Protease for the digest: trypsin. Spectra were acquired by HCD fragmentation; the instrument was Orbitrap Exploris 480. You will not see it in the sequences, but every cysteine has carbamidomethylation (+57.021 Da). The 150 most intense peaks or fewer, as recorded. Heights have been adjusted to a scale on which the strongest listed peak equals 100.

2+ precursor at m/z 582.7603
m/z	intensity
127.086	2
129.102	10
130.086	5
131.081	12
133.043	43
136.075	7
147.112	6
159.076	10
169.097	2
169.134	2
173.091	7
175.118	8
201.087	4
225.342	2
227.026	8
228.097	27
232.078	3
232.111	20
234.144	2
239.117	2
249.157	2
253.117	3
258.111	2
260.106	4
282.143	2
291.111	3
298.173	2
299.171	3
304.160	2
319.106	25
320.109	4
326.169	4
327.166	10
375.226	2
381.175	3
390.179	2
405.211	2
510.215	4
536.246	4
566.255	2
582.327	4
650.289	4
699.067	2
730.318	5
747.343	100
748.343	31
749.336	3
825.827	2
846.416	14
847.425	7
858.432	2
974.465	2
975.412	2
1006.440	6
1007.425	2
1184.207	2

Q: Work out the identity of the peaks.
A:
y1 175.118
y2 304.160
y3 405.211
y4 536.246
y5 650.289
y6 747.343
y7 846.416
y8 1006.440
b2 159.076
b3 319.106
y6-NH3 730.318
a2 131.081
a3 291.111
int(CV-CO) 232.111
int(CV) 260.106
imm. C(cam) 133.043
b3 M+1 320.109
y6 M+1 748.343
y7 M+1 847.425

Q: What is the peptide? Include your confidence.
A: SACVPNMTER
Certainty: 0.99

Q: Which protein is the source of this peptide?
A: Isoform 3 of Retrotransposon-derived protein PEG10 (PEG10, Q86TG7-3), residues 29 to 38 (shared; other genes: 1).